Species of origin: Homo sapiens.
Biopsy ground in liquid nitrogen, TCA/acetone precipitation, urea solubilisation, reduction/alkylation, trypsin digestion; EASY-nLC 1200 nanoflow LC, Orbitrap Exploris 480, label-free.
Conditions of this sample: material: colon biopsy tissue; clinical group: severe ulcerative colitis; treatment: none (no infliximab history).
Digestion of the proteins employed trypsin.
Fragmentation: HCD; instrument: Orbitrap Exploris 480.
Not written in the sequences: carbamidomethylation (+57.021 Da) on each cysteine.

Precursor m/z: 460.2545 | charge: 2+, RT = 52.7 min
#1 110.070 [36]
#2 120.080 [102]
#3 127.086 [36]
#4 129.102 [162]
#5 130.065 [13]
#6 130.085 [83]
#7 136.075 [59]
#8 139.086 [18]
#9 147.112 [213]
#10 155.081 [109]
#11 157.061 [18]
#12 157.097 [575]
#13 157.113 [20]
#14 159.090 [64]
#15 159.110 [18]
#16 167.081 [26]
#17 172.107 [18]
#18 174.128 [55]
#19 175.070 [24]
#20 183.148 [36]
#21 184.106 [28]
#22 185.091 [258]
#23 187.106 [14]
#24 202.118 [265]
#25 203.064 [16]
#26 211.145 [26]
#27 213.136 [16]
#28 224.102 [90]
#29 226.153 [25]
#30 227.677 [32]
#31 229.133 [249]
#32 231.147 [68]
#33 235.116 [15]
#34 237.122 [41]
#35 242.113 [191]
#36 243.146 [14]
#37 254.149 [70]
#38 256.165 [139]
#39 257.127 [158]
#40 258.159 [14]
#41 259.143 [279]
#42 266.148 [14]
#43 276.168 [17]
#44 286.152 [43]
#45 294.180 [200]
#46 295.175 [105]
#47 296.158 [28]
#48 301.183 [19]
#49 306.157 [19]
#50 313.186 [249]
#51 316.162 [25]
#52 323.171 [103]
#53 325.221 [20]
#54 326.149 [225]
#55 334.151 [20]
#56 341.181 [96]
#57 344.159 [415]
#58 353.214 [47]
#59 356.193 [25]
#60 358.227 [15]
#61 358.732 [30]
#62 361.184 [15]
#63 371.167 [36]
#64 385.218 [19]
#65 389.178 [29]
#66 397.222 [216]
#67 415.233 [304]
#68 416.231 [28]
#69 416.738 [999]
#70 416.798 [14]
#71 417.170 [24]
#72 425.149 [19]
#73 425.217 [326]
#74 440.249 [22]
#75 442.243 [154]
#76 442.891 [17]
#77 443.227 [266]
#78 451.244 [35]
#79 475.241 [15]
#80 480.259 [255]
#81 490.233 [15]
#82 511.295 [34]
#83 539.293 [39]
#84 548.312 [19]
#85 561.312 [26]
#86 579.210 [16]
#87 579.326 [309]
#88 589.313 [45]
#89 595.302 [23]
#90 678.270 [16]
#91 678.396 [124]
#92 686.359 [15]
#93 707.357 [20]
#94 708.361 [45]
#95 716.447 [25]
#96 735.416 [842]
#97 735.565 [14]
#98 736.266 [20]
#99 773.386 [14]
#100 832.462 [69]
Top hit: SPGVVWFK (99%)
Chemical formula: C46H66N10O10
Calculated monoisotopic mass: 918.4963 Da
Mass error: -2.1 ppm
Intensity explained: 59%
Cleavages seen: 7 of 7
From protein: Caspase-1 (CASP1, P29466)
Location: 289-296
Specificity: one end was not made by the enzyme
Residues whose order the peaks leave open: none
Assigned peaks: immonium F at 120.080; int. PG-28 at 127.086; y1-18 at 129.102; y1-17 at 130.085; y1 at 147.112; int. PG at 155.081; a2 at 157.097; immonium W at 159.090; b2-18 at 167.081; b2 at 185.091; b3-18 at 224.102; b3 at 242.113; int. PGV at 254.149; int. GVV at 256.165; int. VW-28 at 258.159; y2-18 at 276.168; int. VW at 286.152; y2 at 294.180; int. WF-28 at 306.157; a4 at 313.186; b4-18 at 323.171; int. WF at 334.151; b4 at 341.181; int. PGVV at 353.214; y7^2 at 416.738; b5 at 440.249; int. GVVW at 442.243; precursor-18^2 at 451.244; y3 at 480.259; int. PGVVW at 539.293; y4-18 at 561.312; y4 at 579.326; y5 at 678.396; int. PGVVWF at 686.359; y6 at 735.416; y7 at 832.462